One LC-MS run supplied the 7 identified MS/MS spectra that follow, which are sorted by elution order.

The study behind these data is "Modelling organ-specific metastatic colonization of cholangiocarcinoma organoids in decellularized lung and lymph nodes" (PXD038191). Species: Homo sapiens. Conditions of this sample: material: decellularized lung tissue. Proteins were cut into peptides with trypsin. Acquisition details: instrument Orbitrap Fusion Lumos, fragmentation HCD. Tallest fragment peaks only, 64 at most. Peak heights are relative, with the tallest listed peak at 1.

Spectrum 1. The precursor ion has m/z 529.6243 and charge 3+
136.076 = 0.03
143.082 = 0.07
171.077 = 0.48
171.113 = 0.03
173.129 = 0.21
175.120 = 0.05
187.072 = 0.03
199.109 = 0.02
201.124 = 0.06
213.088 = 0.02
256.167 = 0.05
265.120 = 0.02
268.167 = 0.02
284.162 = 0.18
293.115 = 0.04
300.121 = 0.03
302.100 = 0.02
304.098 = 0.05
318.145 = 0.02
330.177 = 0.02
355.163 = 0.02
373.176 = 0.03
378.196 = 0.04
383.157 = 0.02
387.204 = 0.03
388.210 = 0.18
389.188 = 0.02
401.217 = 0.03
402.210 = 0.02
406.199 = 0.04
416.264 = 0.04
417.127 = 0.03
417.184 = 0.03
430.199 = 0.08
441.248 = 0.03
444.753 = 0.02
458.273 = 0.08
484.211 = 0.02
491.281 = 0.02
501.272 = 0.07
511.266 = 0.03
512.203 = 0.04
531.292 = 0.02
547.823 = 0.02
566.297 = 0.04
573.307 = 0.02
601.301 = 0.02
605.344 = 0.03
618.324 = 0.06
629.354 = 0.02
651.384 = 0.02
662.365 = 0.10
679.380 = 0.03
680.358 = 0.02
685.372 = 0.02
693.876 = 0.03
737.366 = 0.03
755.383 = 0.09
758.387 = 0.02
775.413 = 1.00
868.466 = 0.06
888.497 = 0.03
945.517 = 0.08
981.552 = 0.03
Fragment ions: 175.120 (y(1)) | 416.264 (y(3)) | 531.292 (y(4)) | 618.324 (y(5)) | 755.383 (y(6)) | 378.196 (y(6)(2+)) | 868.466 (y(7)) | 981.552 (y(8)) | 491.281 (y(8)(2+)) | 547.823 (y(9)(2+)) | 629.354 (y(10)(2+)) | 693.876 (y(11)(2+)) | 201.124 (b(2)) | 601.301 (y(5)-NH3) | 737.366 (y(6)-H2O) | 173.129 (a(2)) | 406.199 (int. LEY) | 136.076 (Y immonium)
First choice: SLEYLLLHSN(+0.98)QLR
Confidence: good, 95%

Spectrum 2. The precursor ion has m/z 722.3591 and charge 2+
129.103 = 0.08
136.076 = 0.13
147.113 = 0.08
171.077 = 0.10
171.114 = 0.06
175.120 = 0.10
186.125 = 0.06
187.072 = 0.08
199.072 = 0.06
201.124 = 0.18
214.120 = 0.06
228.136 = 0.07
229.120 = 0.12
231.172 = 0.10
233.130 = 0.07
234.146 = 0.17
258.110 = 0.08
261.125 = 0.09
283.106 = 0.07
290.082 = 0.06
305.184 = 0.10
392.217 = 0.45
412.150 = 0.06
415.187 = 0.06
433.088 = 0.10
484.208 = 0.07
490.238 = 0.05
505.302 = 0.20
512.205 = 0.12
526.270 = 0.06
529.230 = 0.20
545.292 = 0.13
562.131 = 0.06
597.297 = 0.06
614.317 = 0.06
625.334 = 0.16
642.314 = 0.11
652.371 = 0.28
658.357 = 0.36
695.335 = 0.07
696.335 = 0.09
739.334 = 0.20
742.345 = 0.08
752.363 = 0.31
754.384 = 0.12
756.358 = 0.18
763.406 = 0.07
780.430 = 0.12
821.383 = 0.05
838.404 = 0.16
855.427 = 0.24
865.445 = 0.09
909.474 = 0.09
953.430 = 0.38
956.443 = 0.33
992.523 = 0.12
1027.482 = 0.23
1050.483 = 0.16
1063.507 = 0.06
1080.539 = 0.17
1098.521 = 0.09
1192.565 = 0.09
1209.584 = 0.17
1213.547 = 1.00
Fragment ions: 231.172 (y(2)) | 261.125 (b(2)) | 526.270 (b(5)) | 625.334 (b(6)) | 754.384 (b(7)) | 956.443 (b(9)) | 1027.482 (b(10)) | 1098.521 (b(11)) | 1213.547 (b(12)) | 233.130 (a(2)) | 258.110 (int. DAA) | 136.076 (Y immonium)
First choice: YPPPAVESDAADIV
Confidence: firm, 99%
Peptide ends: one end was not made by the enzyme

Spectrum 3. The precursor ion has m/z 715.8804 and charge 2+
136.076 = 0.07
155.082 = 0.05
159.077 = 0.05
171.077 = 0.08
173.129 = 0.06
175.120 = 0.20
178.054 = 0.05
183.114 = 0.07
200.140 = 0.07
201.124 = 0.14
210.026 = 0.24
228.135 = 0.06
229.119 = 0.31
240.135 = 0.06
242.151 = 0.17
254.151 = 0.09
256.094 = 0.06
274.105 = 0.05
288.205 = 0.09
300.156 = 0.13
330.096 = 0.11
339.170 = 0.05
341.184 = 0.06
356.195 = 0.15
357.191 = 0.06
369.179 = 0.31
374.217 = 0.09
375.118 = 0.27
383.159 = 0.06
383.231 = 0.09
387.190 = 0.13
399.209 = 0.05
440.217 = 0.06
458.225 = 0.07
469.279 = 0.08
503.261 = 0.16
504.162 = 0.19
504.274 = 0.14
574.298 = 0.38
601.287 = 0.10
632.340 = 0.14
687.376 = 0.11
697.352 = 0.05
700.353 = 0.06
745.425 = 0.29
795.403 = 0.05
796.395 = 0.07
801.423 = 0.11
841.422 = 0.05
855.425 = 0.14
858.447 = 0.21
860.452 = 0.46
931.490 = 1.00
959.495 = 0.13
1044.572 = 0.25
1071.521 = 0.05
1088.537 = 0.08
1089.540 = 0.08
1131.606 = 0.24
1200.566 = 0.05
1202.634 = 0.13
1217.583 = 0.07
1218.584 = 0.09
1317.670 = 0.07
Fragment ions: 175.120 (y(1)) | 288.205 (y(2)) | 632.340 (y(5)) | 745.425 (y(6)) | 860.452 (y(7)) | 931.490 (y(8)) | 1044.572 (y(9)) | 1131.606 (y(10)) | 1202.634 (y(11)) | 1317.670 (y(12)) | 229.119 (b(2)) | 300.156 (b(3)) | 387.190 (b(4)) | 369.179 (b(4)-H2O) | 201.124 (a(2)) | 159.077 (int. AS) | 242.151 (int. LQ) | 256.094 (int. N(+0.98)AS-H2O) | 274.105 (int. N(+0.98)AS) | 458.225 (int. LQSQ(+0.98))
First choice: LN(+0.98)ASIADLQSQ(+0.98)LR
Confidence: good, 95%
Also possible: LN(+0.98)ASIADLQ(+0.98)SQLR (speculative, 5%)
The site of the modification is ambiguous.

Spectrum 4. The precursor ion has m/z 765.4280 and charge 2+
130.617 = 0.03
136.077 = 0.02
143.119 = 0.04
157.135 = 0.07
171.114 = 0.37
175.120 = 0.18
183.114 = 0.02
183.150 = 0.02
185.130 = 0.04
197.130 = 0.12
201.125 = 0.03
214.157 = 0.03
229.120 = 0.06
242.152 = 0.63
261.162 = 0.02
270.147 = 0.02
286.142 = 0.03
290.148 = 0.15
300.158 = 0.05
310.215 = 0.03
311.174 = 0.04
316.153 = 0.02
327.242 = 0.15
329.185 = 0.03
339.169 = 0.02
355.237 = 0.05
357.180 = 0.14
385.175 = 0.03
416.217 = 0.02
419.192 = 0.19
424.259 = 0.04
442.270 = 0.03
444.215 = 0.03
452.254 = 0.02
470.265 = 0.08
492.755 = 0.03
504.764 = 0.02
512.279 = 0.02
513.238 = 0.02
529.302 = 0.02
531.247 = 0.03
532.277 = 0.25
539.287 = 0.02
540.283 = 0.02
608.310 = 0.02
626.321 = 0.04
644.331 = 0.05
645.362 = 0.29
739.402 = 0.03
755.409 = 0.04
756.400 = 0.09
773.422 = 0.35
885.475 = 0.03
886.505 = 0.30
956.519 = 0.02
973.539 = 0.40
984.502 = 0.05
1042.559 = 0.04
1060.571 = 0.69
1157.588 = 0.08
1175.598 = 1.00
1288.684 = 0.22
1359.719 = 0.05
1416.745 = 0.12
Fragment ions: 175.120 (y(1)) | 290.148 (y(2)) | 419.192 (y(3)) | 532.277 (y(4)) | 645.362 (y(5)) | 773.422 (y(6)) | 886.505 (y(7)) | 973.539 (y(8)) | 1060.571 (y(9)) | 1175.598 (y(10)) | 1288.684 (y(11)) | 1359.719 (y(12)) | 1416.745 (y(13)) | 171.114 (b(2)) | 242.152 (b(3)) | 355.237 (b(4)) | 470.265 (b(5)) | 644.331 (b(7)) | 885.475 (b(9)) | 755.409 (y(6)-H2O) | 956.519 (y(8)-NH3) | 1042.559 (y(9)-H2O) | 1157.588 (y(10)-H2O) | 452.254 (b(5)-H2O) | 539.287 (b(6)-H2O) | 626.321 (b(7)-H2O) | 739.402 (b(8)-H2O) | 143.119 (a(2)) | 214.157 (a(3)) | 327.242 (a(4)) | 442.270 (a(5)) | 157.135 (int. AL-CO) | 183.114 (int. SL-H2O) | 185.130 (int. AL) | 201.125 (int. SL) | 229.120 (int. LN(+0.98)) | 300.158 (int. ALN(+0.98)) | 311.174 (int. SLQ-H2O) | 316.153 (int. LN(+0.98)S) | 329.185 (int. SLQ) | 357.180 (int. GALN(+0.98)) | 416.217 (int. SSLQ)
First choice: LGALN(+0.98)SSLQLLEDR
Confidence: good, 90%

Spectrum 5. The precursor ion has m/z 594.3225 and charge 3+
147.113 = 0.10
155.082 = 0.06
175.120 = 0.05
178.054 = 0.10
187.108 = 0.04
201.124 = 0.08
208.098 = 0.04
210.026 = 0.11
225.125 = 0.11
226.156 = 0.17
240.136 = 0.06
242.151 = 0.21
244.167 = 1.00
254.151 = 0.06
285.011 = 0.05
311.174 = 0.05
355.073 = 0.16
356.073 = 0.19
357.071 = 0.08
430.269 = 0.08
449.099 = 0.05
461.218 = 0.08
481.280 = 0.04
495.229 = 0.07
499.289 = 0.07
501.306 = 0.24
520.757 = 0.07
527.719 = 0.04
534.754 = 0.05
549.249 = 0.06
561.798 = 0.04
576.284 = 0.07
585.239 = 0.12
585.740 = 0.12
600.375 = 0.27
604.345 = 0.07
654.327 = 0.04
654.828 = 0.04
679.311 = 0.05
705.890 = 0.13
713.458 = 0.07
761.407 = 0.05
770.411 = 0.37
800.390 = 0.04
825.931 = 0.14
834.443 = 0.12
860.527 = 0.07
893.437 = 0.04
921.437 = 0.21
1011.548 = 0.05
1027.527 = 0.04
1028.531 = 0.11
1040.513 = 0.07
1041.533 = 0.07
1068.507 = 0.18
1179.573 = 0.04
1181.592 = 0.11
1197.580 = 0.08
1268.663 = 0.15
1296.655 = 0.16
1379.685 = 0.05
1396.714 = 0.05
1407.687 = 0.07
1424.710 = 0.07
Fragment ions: 147.113 (y(1)) | 244.167 (y(2)) | 430.269 (y(4)) | 501.306 (y(5)) | 600.375 (y(6)) | 713.458 (y(7)) | 860.527 (y(8)) | 1011.548 (y(9)) | 705.890 (y(13)(2+)) | 834.443 (y(15)(2+)) | 242.151 (b(2)) | 770.411 (b(7)) | 921.437 (b(8)) | 1068.507 (b(9)) | 1181.592 (b(10)) | 226.156 (y(2)-H2O) | 604.345 (y(11)-H2O(2+)) | 761.407 (y(14)-H2O(2+)) | 825.931 (y(15)-NH3(2+)) | 225.125 (b(2)-NH3) | 893.437 (a(8)) | 1040.513 (a(9)) | 187.108 (int. SV)
First choice: LQEGQTLEFLVASVPK, carrying a sodium ion in place of a proton (+21.982 Da) at an undetermined site
Confidence: good, 90%

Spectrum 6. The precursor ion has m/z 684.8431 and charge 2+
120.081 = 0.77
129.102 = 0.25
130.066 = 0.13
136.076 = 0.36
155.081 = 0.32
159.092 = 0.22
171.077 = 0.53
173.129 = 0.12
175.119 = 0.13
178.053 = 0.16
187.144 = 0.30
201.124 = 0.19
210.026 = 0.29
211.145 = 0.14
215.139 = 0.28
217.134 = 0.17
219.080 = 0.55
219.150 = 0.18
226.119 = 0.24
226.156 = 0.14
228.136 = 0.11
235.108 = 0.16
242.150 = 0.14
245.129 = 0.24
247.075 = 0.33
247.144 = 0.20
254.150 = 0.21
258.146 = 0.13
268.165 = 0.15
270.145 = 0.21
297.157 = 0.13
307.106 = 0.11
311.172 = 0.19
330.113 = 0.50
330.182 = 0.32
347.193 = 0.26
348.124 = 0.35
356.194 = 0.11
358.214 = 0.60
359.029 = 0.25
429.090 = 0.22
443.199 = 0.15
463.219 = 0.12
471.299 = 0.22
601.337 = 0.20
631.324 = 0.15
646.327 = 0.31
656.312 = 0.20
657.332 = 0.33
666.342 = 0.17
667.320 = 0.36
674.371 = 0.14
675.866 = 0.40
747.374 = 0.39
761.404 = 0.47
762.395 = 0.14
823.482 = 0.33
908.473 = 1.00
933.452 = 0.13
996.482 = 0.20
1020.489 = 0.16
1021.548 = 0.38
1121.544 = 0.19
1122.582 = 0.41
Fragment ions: 347.193 (y(3)) | 674.371 (y(6)) | 761.404 (y(7)) | 908.473 (y(8)) | 1021.548 (y(9)) | 247.075 (b(2)) | 348.124 (b(3)) | 129.102 (y(1)-H2O) | 258.146 (y(2)-H2O) | 330.113 (b(3)-H2O) | 443.199 (b(4)-H2O) | 219.080 (a(2)) | 463.219 (int. LFSD) | 120.081 (F immonium)
First choice: N(+0.98)MTLFSDLVAEK
Confidence: firm, 99%

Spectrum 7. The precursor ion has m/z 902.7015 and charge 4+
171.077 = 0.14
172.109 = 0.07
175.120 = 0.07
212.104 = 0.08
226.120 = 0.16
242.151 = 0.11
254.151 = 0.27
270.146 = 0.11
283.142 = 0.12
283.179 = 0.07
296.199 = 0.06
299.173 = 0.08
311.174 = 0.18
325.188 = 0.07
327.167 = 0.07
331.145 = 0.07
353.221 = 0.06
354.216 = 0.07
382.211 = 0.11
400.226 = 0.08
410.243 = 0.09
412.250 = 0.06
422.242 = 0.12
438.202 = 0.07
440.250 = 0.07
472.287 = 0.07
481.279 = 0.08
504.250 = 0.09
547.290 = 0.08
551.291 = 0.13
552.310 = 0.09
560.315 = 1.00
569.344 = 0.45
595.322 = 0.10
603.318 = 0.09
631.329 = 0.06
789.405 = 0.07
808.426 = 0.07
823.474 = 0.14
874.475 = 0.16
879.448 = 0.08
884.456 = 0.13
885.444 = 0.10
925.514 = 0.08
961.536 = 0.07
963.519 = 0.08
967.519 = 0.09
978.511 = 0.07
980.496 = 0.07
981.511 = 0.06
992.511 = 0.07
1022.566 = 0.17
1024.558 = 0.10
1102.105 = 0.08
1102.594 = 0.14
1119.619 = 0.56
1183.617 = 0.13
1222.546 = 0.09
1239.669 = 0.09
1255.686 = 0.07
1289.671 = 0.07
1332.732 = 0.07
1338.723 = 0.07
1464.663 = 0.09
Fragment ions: 175.120 (y(1)) | 472.287 (y(4)) | 569.344 (y(5)) | 925.514 (y(8)) | 1022.566 (y(9)) | 1119.619 (y(10)) | 560.315 (y(10)(2+)) | 1332.732 (y(13)) | 1464.663 (b(13)) | 1102.594 (y(10)-NH3) | 254.151 (b(3)-H2O) | 504.250 (b(5)-H2O) | 603.318 (b(6)-H2O) | 242.151 (int. QL) | 311.174 (int. GGVP) | 438.202 (int. PPDQ)
First choice: ATVYSVEQDNDLELADAYYLGGVPPDQLPPSLR with an M+2 precursor
Confidence: good, 90%